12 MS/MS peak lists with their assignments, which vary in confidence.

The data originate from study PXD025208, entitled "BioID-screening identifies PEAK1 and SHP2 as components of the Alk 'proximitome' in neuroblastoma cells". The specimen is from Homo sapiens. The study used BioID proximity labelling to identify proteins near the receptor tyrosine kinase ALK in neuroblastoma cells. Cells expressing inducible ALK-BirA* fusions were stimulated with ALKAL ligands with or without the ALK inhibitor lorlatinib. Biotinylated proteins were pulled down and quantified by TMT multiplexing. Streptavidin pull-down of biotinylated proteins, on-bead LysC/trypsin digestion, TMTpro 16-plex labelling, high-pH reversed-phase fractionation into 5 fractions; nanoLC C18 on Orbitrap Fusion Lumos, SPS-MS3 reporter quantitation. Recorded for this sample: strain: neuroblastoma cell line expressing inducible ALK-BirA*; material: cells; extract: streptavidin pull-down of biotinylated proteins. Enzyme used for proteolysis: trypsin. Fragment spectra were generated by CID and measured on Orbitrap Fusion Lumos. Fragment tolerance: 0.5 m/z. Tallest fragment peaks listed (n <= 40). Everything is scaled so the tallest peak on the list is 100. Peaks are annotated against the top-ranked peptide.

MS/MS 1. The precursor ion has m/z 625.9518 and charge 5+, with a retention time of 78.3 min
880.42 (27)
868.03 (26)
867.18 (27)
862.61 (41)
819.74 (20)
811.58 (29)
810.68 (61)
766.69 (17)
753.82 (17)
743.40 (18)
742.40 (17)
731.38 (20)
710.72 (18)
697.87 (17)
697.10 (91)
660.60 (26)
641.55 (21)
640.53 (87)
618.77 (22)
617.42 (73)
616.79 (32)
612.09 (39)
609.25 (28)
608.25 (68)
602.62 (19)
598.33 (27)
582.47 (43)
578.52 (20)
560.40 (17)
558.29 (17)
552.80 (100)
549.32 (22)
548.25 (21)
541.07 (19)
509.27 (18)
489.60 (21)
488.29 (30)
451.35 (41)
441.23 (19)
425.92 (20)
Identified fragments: y3 +HER at 441.23; y11 2+ at 660.60; y14 2+ +SNV at 810.68; y15 2+ +L at 867.18; y15 3+ at 578.52; b2 2+ +[TMTpro]-K[TMTpro]L at 425.92; b5 2+ +QED at 612.09; b6 2+ +G at 640.53; b7 2+ +L at 697.10; b18 3+ at 862.61
Rank 1: [TMTpro]-K[TMTpro]LQEDGLLSNVSHVIVDEVHER isolated at M+1
Reliability: 99%
Theoretical neutral mass: 3123.7174 Da

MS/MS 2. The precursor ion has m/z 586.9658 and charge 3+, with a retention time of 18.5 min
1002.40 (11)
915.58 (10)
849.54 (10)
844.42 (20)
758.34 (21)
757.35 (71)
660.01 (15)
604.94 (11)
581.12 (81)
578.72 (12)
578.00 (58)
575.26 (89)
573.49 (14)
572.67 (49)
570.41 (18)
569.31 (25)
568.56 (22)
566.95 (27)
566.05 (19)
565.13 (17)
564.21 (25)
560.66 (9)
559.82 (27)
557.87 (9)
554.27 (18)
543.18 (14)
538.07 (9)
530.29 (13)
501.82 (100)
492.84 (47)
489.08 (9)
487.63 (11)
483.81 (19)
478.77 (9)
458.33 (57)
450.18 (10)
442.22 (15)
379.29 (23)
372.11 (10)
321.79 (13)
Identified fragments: y7 at 757.35; y7 2+ at 379.29; y8 +S at 844.42; b1 +[TMTpro]-H at 442.22; b7 2+ at 458.33; b8 +S at 1002.40; b8 2+ at 501.82; b8-H2O 2+ at 492.84; precursor-H2O 3+ at 581.12; y7 iso1 at 758.34
Rank 1: [TMTpro]-HGSGSGQSPSPSR[Deamidated]GR
Reliability: 40%

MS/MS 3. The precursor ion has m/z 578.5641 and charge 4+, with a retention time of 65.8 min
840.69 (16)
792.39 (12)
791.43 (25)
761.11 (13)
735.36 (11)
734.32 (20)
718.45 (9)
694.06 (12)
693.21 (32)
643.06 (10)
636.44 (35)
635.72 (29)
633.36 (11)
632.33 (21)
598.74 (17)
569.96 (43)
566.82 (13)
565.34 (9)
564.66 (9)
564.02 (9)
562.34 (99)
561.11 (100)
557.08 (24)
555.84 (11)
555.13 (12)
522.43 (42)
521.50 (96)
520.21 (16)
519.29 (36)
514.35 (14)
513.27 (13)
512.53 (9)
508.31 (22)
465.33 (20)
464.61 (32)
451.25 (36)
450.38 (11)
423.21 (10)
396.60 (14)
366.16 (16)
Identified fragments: y1 +K[TMTpro] at 451.25; y2 +G at 508.31; y4 +PE at 734.32; y5 +G at 791.43; y7 2+ +IH at 521.50; y8 2+ +D[Dehydrated] at 569.96; y13 2+ at 840.69; b2 +[TMTpro]-VD at 519.29; b3 +I at 632.33; b9 2+ at 635.72; b11 2+ +IH at 761.11; b2 iso1 at 520.21; b3 iso1 at 633.36; y4 iso1 at 735.36; y5 iso1 at 792.39
Rank 1: [TMTpro]-VDIDTPDID[Dehydrated]IHGPEGK[TMTpro]
Reliability: 65%
Could also be: [TMTpro]-VDID[Dehydrated]TPDIDIHGPEGK[TMTpro] (prob. 10%); [TMTpro]-VDIDT[Dehydrated]PDIDIHGPEGK[TMTpro] (prob. 10%); [TMTpro]-VDIDTPD[Dehydrated]IDIHGPEGK[TMTpro] (prob. 5%)
Same sequence; the site is what is uncertain.

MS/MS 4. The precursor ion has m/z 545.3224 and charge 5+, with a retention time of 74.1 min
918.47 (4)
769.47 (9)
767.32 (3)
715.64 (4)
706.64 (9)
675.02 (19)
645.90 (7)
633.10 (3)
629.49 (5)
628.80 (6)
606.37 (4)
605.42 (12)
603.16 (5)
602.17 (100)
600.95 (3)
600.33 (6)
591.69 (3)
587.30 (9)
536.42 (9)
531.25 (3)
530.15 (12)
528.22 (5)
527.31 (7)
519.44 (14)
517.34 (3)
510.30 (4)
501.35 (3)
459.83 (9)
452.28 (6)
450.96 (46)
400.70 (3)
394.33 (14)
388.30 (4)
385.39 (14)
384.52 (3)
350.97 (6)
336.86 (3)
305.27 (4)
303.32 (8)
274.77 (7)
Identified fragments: y2 2+ +PK[TMTpro] at 274.77; y3 +G at 605.42; y3 2+ at 303.32; y4 2+ +K[TMTpro] at 519.44; y11 3+ at 602.17; y13 3+ +SM at 675.02; b3 +[TMTpro]-APN at 587.30; b5 2+ +IS at 394.33; b6 +M at 918.47; b6 2+ at 459.83; b5-H2O at 769.47; y1 or b6-H2O 2+ at 450.96
Rank 1: [TMTpro]-APNISMPDVDLNLK[TMTpro]GPK[TMTpro] isolated at M+1
Reliability: 99%
Theoretical neutral mass: 2720.5717 Da

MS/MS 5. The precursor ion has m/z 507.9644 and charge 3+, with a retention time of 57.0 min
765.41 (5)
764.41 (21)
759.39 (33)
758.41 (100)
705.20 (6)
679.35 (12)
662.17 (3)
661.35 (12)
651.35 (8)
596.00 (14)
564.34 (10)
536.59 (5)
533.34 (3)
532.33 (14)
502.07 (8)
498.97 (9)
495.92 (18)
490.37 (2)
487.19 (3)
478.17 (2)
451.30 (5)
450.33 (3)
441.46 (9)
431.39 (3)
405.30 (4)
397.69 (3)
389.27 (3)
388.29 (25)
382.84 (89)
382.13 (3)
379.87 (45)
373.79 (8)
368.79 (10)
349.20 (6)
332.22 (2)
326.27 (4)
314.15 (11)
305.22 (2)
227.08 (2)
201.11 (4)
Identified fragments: y4 at 532.33; y6 +PE at 758.41; y6 2+ at 379.87; y7 2+ +K[TMTpro] at 596.00; y8 3+ +M at 441.46; b2 +LS at 201.11; b3 +M at 332.22; b4 +K[TMTpro] at 764.41; b4 2+ at 382.84; b5 2+ +P at 431.39; b6 2+ +E at 495.92; y2-NH3 at 305.22; b3-H2O at 314.15; y5 or y8 2+ at 661.35; precursor-H2O 3+ at 502.07; y4 iso1 at 533.34; y6 iso1 at 759.39; b4 iso1 at 765.41
Rank 1: LSMK[TMTpro]PEPLFR
Reliability: 99%
Theoretical neutral mass: 1520.8710 Da

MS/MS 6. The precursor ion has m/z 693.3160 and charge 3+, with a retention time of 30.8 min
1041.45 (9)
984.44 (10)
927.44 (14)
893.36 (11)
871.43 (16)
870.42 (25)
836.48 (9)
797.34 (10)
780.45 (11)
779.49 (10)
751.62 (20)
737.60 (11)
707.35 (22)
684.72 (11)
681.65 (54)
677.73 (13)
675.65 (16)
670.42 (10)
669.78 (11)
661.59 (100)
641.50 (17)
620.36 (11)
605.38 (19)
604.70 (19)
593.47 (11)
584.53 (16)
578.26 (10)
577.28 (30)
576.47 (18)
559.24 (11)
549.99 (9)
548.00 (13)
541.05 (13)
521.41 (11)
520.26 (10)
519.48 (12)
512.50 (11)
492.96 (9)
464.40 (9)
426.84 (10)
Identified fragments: y7 at 577.28; y9 +GY at 797.34; y13 2+ at 519.48; y14 2+ +G at 548.00; y15 2+ +G at 576.47; y16 2+ +G at 604.70; b5 at 620.36; b6 +S at 707.35; b7 +Y at 870.42; b8 +G at 927.44; b9 +G at 984.44; b10 +G at 1041.45; b11 2+ +G at 549.99; b12 2+ +S[Dehydrated] at 584.53; b14 2+ +GG at 641.50; b15 2+ +G at 669.78; b16 2+ +Y at 751.62; y7-H2O at 559.24; y7 iso1 at 578.26; b7 iso1 at 871.43
Rank 1: [TMTpro]-GGSGGSYGGGGS[Dehydrated]GGGYGGGSGSR
Reliability: 30%

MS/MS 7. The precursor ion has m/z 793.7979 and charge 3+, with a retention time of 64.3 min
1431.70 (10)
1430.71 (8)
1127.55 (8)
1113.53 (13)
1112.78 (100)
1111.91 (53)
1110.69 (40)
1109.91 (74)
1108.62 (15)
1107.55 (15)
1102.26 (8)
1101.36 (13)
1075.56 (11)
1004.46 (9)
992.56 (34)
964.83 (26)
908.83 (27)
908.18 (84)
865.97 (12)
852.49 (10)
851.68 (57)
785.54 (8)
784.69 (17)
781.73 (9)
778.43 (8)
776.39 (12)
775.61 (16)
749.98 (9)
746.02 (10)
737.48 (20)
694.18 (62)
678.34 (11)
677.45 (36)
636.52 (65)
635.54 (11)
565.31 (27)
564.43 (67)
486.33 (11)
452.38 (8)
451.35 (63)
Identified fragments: y1 +K[TMTpro] at 451.35; y2 +L at 564.43; y3 +L at 677.45; y6 +SDL at 992.56; y7 +D at 1107.55; b3 2+ +[TMTpro]-K[TMTpro]SF at 486.33; b6 2+ +QGD at 636.52; b7 2+ +D at 694.18; b10 2+ +SDL at 851.68; b11 2+ +L at 908.18; b12 2+ +L at 964.83; b1 or b8 2+ at 737.48; y1 iso1 at 452.38; y2 iso1 at 565.31; y3 iso1 at 678.34
Rank 1: [TMTpro]-K[TMTpro]SFQGDDSDLLLK[TMTpro] isolated at M+1
Reliability: 99%
Theoretical neutral mass: 2377.3675 Da

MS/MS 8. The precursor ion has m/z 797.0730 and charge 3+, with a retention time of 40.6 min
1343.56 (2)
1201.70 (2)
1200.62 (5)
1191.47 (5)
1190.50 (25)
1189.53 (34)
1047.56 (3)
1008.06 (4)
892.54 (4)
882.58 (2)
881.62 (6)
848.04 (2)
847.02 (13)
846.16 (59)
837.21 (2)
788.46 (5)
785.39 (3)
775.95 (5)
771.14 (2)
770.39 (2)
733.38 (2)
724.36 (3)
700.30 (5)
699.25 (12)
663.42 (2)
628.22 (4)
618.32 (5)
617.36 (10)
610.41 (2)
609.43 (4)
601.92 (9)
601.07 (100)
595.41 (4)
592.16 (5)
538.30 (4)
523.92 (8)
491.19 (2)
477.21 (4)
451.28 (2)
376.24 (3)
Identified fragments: y1 +K[TMTpro] at 451.28; y2 +S at 538.30; y3 +A at 609.43; y4 +D at 724.36; y6 +PA at 892.54; y8 2+ +PG at 523.92; y10 +PG at 1200.62; y10 2+ at 601.07; y15 2+ at 846.16; y16 2+ +A at 881.62; b1 +[TMTpro]-A at 376.24; b2 +T at 477.21; b3 +C[Trioxidation] at 628.22; b4 +A at 699.25; b9 at 1189.53; b9 2+ at 595.41; b11 +PG at 1343.56; y14-H2O 2+ at 788.46; y3 iso1 at 610.41; b4 iso1 at 700.30; b9 iso1 at 1190.50; y10 iso1 at 1201.70
Rank 1: [TMTpro]-ATC[Trioxidation]APQHGAPGPGPADASK[TMTpro]
Reliability: 90%
Theoretical neutral mass: 2388.1989 Da

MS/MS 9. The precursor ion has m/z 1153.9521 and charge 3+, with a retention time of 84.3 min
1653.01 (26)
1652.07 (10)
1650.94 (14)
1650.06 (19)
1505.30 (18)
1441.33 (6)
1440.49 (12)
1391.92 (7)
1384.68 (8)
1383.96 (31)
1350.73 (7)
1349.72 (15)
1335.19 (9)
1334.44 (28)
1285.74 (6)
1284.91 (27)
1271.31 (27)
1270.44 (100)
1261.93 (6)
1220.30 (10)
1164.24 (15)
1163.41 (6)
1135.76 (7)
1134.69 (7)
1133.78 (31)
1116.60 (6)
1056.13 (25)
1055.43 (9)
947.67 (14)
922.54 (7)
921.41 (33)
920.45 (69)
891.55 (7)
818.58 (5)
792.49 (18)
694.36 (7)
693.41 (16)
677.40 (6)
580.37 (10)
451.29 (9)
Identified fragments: y1 +K[TMTpro] at 451.29; y2 +E at 580.37; y3 +L at 693.41; y4 +V at 792.49; y5 +V at 891.55; y7 +LE at 1133.78; y9 +TD at 1349.72; y16 2+ at 1270.44; y19 2+ +AGD at 1391.92; b4 at 677.40; b7 +AGD at 920.45; b10 2+ +PWK[TMTpro] at 818.58; b12 2+ +EE at 947.67; b14 2+ +TD at 1055.43; b16 2+ +TD at 1163.41; b17 2+ +L at 1220.30; b18 2+ +E at 1284.91; b19 2+ +V at 1334.44; b20 2+ +V at 1383.96; b21 2+ +L at 1440.49; y7-NH3 at 1116.60; y3 iso1 at 694.36; b7 iso1 at 921.41; y7 iso1 at 1134.69; y9 iso1 at 1350.73
Rank 1: [TMTpro]-ESGVAGDPWK[TMTpro]EETDTDLEVVLEK[TMTpro] isolated at M+1
Reliability: 99%
Theoretical neutral mass: 3457.8286 Da

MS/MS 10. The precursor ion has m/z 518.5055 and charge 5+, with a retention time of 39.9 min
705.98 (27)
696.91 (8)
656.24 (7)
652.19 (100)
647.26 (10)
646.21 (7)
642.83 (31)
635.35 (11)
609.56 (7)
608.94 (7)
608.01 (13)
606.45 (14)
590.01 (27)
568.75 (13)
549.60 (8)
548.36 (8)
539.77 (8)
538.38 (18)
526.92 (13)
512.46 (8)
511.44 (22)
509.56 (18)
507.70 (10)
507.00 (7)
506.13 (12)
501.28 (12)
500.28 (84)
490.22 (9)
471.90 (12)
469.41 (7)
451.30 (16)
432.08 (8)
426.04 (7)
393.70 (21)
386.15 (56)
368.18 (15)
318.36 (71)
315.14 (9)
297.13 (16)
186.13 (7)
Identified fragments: y1 +K[TMTpro] at 451.30; y2 +S at 538.38; y3 +P at 635.35; y3 2+ at 318.36; y6 2+ +GIH at 471.90; y8 2+ +HV at 590.01; y8 3+ at 393.70; b3 2+ +[TMTpro]-EK[TMTpro]A at 469.41; b4 2+ +N[Deamidated] at 526.92; b8 2+ at 705.98; b13 3+ at 652.19; b8-H2O 2+ at 696.91
Rank 1: [TMTpro]-EK[TMTpro]AN[Deamidated]GTTVHVGIHPSK[TMTpro]
Reliability: 95%
Theoretical neutral mass: 2587.4904 Da

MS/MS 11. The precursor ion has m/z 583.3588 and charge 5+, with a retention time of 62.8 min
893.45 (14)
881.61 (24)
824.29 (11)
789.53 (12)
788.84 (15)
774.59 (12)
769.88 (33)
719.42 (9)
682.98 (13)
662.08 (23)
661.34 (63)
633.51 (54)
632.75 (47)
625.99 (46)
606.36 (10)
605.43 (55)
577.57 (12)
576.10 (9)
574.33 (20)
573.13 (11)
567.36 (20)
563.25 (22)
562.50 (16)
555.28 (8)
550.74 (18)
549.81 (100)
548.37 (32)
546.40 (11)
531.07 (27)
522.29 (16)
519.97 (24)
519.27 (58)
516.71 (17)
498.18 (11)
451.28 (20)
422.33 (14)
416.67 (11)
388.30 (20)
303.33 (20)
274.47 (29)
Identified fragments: y1 +K[TMTpro] at 451.28; y2 +P at 548.37; y3 +G at 605.43; y5 2+ +IK[TMTpro] at 576.10; y7 2+ +VD at 682.98; b4 at 719.42; b6 2+ +LK[TMTpro] at 632.75; b7 2+ +G at 661.34; b9 2+ +PE at 774.59; b11 2+ +VD at 881.61; b13 3+ +IK[TMTpro] at 769.88; a2 at 519.27; b10 2+ or y10 2+ at 824.29; y3 iso1 at 606.36
Rank 1: [TMTpro]-LEGDLK[TMTpro]GPEVDIK[TMTpro]GPK[TMTpro] isolated at M+1
Reliability: 70%

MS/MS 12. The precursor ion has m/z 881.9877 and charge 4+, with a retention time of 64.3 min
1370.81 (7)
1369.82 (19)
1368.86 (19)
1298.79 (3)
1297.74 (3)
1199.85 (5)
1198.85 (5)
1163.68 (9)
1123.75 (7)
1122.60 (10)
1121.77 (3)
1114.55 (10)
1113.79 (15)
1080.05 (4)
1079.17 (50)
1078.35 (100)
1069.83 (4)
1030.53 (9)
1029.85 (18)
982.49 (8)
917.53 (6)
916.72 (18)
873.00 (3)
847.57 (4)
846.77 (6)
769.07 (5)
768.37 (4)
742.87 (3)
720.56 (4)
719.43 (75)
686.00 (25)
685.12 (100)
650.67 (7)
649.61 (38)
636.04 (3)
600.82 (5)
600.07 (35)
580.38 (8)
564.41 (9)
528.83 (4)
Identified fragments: y2 +EK[TMTpro] at 580.38; y13 2+ at 916.72; y15 2+ +PE at 1029.85; y16 2+ +P at 1078.35; y17 2+ +A at 1113.79; y17 3+ at 742.87; b8 2+ at 528.83; b9 2+ +A at 564.41; b10 2+ +A at 600.07; b11 +V at 1297.74; b11 2+ at 649.61; b12 +A at 1368.86; b12 2+ at 685.12; y16 3+ or y9 2+ at 719.43; b11 iso1 at 1298.79; b12 iso1 at 1369.82
Rank 1: [TMTpro]-VRPGSALAAAVAPPEPAEPVRDVSWDEK[TMTpro] isolated at M+2
Reliability: 90%
Theoretical neutral mass: 3521.9128 Da